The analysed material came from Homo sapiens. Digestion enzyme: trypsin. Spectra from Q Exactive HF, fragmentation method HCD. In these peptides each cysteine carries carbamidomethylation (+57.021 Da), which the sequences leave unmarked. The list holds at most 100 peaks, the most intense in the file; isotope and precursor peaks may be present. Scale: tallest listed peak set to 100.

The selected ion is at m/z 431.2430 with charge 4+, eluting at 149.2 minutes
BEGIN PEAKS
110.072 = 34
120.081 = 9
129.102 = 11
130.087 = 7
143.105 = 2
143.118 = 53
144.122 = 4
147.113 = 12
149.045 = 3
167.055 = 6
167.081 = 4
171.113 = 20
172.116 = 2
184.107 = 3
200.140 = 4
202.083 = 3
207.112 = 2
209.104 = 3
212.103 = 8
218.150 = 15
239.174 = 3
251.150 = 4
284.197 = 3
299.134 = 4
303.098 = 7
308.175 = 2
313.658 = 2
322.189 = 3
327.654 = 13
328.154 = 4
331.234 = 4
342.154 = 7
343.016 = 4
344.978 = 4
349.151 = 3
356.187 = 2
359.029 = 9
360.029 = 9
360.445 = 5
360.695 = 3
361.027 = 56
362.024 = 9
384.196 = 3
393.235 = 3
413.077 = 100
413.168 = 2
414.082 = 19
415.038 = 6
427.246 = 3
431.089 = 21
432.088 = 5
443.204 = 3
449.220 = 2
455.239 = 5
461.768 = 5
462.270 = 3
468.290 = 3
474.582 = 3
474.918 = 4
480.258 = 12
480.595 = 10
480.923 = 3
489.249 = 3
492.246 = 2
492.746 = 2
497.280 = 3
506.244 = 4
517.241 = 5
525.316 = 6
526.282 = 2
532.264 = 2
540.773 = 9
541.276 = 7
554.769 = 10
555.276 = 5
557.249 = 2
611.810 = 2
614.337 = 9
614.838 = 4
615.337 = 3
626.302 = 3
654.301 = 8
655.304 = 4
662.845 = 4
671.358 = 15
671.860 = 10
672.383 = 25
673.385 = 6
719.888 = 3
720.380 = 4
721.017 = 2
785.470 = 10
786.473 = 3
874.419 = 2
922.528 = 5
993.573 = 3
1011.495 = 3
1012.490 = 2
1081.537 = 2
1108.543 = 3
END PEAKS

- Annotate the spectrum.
  * 143.118 = a2+
* 110.072 = H immonium
* 672.383 = y6+
* 171.113 = b2+
* 218.150 = y2+
* 671.358 = y12++
* 480.258 = y13+++
* 147.113 = y1+
* 129.102 = y1-H2O+
* 480.595 = y13+++ M+1
* 671.860 = y12++ M+1
* 785.470 = y7+
* 614.337 = y11++
* 120.081 = F immonium
* 654.301 = internal PNSFAH
* 130.087 = y1-NH3+
* 342.154 = internal FGH
* 673.385 = y6+ M+1
* 525.316 = y5+
* 455.239 = internal HIFG
* 461.768 = y8++
* 517.241 = internal PNSFA
* 360.445 = y13++++
* 922.528 = y8+
* 299.134 = internal PNS
* 655.304 = internal PNSFAH M+1
* 200.140 = y2-H2O+
* 331.234 = y3+
* 662.845 = y12-NH3++
* 144.122 = a2+ M+1
* 614.838 = y11++ M+1
* 468.290 = y4+
* 284.197 = b3+
* 349.151 = internal NSF
* 443.204 = internal SFAH
* 786.473 = y7+ M+1
* 719.888 = y13++
* 462.270 = y8++ M+1
* 993.573 = y9+
* 322.189 = internal AHI
* 393.235 = y7++
* 360.695 = y13++++ M+1
* 615.337 = y11++ M+2
* 172.116 = b2+ M+1
* 308.175 = internal GHI

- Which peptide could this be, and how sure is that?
  GIIPNSFAHIFGHIAK
How sure: very high